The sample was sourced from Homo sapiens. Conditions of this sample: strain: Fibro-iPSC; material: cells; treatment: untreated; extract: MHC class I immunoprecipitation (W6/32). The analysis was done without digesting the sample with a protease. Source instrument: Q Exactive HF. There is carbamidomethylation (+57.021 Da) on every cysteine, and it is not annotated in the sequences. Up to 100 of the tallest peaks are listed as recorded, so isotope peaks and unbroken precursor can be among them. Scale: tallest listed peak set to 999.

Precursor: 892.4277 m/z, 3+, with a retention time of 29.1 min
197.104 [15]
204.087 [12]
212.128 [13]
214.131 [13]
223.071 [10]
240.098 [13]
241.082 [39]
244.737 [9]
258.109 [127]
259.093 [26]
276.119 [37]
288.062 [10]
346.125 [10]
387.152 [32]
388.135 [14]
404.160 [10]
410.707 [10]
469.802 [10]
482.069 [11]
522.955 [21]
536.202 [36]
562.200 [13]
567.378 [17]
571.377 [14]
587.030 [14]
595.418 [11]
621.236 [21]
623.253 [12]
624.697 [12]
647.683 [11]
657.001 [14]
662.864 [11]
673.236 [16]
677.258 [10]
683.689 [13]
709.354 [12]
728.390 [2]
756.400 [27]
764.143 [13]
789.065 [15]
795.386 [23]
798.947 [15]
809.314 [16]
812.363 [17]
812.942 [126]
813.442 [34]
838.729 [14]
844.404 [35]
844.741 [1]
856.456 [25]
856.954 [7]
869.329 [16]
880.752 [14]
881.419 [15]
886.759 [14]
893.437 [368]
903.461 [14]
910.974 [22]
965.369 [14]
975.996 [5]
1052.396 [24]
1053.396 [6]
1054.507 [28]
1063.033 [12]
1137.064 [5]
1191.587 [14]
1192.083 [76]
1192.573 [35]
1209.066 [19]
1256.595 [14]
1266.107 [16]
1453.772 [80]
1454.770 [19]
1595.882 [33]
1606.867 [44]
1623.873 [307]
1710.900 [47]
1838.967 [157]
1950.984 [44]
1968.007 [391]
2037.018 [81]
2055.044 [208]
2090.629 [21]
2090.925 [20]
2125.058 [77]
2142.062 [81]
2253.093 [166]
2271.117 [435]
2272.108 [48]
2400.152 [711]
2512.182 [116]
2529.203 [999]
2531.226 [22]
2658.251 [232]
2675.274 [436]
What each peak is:
| m/z | ion |
|---|---|
| 276.12 | y2 +EQ |
| 621.24 | y5 +SEE |
| 965.37 | y8 +QES |
| 1052.40 | y9 +S |
| 214.13 | b2 +GR |
| 567.38 | b5 +PKK |
| 662.86 | b11^2 |
| 1453.77 | b12 +E |
| 1623.87 | b14 +GI |
| 1710.90 | b15 +S |
| 1838.97 | b16 +Q |
| 1968.01 | b17 +E |
| 2055.04 | b18 +S |
| 2142.06 | b19 +S |
| 2271.12 | b20 +E |
| 2400.15 | b21 +E |
| 2529.20 | b22 +E |
| 258.11 | y2-H2O |
| 259.09 | y2-NH3 |
| 387.15 | y3-H2O |
| 388.14 | y3-NH3 |
| 197.10 | b2-NH3 |
| 910.97 | b16-H2O^2 |
| 1950.98 | b17-NH3 |
| 976.00 | b17-NH3^2 |
| 2037.02 | b18-H2O |
| 2125.06 | b19-NH3 |
| 1063.03 | b19-NH3^2 |
| 2253.09 | b20-H2O |
| 1191.59 | b21-H2O^2 |
| 1192.08 | b21-NH3^2 |
| 2512.18 | b22-NH3 |
| 1256.60 | b22-NH3^2 |
| 1595.88 | a14 |
| 886.76 | precursor-NH3^3 |
| 2675.27 | precursor |
| 346.13 | internal SEE |
| 1053.40 | y9 isotope |
| 1454.77 | b12 isotope |
| 2272.11 | b20 isotope |
Shortlist:
  GRPKKLEKEEEEGISQESSEEEQ: 99%
Error: +1.6 ppm
Matched intensity: 76%
Backbone bonds with an ion: 13 of 22
From protein: High mobility group protein HMG-I/HMG-Y (HMGA1, P17096)
Species: Homo sapiens
Observed mass: 2674.261 Da